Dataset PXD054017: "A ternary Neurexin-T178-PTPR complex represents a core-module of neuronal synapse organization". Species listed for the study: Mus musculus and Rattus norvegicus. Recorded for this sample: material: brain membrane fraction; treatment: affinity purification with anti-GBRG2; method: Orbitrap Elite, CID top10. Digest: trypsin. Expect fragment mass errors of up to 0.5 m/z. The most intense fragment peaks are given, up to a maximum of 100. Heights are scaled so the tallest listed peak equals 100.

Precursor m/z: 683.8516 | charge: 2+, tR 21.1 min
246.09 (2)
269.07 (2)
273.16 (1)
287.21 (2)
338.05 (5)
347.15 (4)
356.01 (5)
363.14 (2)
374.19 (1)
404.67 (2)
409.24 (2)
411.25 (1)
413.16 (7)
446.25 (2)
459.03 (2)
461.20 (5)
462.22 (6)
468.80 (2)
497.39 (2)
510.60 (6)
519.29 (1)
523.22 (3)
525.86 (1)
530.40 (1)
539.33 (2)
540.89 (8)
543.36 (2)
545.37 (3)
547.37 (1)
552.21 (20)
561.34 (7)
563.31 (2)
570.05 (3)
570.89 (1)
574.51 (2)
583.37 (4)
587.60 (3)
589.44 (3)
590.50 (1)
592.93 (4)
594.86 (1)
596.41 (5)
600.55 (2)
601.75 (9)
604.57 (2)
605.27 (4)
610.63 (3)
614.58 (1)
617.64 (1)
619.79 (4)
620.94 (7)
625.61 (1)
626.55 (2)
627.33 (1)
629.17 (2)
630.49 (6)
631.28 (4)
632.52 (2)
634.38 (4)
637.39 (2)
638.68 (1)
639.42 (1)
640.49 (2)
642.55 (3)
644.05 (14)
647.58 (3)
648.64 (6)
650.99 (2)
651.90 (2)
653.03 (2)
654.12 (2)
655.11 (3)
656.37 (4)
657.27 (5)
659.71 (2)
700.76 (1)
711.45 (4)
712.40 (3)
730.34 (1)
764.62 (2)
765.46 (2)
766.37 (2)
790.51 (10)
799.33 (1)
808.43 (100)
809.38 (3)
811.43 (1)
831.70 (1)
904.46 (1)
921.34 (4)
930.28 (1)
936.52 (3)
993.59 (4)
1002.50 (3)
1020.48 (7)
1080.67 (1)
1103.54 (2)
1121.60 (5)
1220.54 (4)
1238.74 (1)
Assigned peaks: y3 +TVK = 347.15; y5 +HV = 583.37; y7 +GA = 711.45; y8 +P = 808.43; y9 +K = 936.52; y9(2+) = 468.80; y10 +G = 993.59; y10(2+) = 497.39; y11(2+) +S = 540.89; b2 +[Formyl]-EE = 287.21; b6 = 656.37; b9 +GAH = 921.34; b10 +V = 1020.48; b11 +T = 1121.60; b12 +V = 1220.54; y8-H2O = 790.51; b2-H2O = 269.07; b3-H2O = 356.01; b4-H2O = 413.16; b10-H2O = 1002.50; b11-H2O(2+) = 552.21; b12-H2O(2+) = 601.75; y8 isotope = 809.38
Ranked matches: {"[Formyl]-EESGKPGAHVTVK": "85%"}
Chemical formula: C58H95N17O21
Calculated mass: 1365.6888 Da
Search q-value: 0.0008
Measured neutral mass: 1365.689 Da